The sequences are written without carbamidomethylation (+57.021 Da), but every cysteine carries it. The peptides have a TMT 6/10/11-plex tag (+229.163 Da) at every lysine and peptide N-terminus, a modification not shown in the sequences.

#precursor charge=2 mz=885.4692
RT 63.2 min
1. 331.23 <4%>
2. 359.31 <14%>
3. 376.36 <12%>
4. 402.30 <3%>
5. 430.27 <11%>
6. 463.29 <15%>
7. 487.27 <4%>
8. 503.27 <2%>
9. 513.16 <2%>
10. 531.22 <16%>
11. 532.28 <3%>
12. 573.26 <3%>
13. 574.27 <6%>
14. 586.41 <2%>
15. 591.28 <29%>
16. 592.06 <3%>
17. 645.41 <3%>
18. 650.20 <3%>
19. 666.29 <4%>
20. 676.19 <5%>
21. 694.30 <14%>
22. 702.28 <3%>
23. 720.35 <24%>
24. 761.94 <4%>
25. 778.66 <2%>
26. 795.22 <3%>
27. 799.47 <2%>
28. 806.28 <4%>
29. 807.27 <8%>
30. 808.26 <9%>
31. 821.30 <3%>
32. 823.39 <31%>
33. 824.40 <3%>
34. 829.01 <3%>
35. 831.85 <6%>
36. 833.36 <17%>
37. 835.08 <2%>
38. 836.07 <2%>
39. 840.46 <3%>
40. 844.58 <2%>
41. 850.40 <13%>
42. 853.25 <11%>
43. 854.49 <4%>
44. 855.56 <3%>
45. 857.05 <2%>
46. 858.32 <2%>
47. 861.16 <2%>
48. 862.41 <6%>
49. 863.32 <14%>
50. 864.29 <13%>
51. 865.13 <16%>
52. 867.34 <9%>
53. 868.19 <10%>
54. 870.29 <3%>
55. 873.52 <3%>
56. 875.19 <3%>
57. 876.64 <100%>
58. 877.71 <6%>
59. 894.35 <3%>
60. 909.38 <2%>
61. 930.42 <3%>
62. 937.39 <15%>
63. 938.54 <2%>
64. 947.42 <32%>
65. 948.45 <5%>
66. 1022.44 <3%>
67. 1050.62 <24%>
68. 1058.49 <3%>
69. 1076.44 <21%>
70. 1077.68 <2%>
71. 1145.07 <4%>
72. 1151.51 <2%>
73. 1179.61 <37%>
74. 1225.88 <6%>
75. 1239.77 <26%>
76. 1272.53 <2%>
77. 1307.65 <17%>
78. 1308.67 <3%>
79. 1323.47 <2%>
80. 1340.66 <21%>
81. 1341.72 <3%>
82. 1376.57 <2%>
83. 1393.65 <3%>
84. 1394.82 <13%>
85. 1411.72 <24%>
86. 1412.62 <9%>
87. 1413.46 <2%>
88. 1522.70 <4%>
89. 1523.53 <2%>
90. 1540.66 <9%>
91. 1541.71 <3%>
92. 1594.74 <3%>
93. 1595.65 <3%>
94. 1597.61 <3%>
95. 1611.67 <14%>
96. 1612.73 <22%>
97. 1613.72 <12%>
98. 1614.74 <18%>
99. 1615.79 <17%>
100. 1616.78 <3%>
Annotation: y1 = 376.36 | y2 = 463.29 | y3 = 591.28 | y4 = 720.35 | y5 = 833.36 | y6 = 947.42 | y7 = 1076.44 | y8 = 1239.77 | y9 = 1340.66 | y10 = 1411.72 | b2 = 430.27 | b3 = 531.22 | b4 = 694.30 | b5 = 823.39 | b6 = 937.39 | b7 = 1050.62 | b8 = 1179.61 | b9 = 1307.65 | y3-H2O = 573.26 | y3-NH3 = 574.27 | y4-H2O = 702.28 | y6-NH3 = 930.42 | y7-H2O = 1058.49 | y10-H2O = 1393.65 | b10-H2O = 1376.57 | a1 = 331.23 | a2 = 402.30 | a3 = 503.27 | a4 = 666.29 | a6 = 909.38 | a8 = 1151.51 | b1 or y1-NH3 = 359.31 | parent-H2O 2+ = 876.64 | b3 isotope = 532.28 | b5 isotope = 824.40 | b6 isotope = 938.54 | y6 isotope = 948.45 | b9 isotope = 1308.67 | y9 isotope = 1341.72 | y10 isotope = 1412.62
Plausible peptides:
- EATYENLEQSK (confidence 99%)
PTMs: only the fixed ones; Elemental formula: C71[13C]8H126N16[15N]2O27; Monoisotopic mass: 1768.9249 Da; Precursor mass error: -0.6 ppm; Explained intensity: 62%; Bonds covered: 10 of 10; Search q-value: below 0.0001; From protein: Melanoma inhibitory activity protein 2 (Mia2, Q91ZV0); Position in protein: 725-735; Measured neutral mass: 1768.924 Da; Stretches of unproven order: none

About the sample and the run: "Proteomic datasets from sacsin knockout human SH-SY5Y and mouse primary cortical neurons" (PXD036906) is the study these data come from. organism=Mus musculus. The peptides result from digestion with trypsin. Frag. method: CID. The fragment scans are low resolution (about ±0.5 m/z).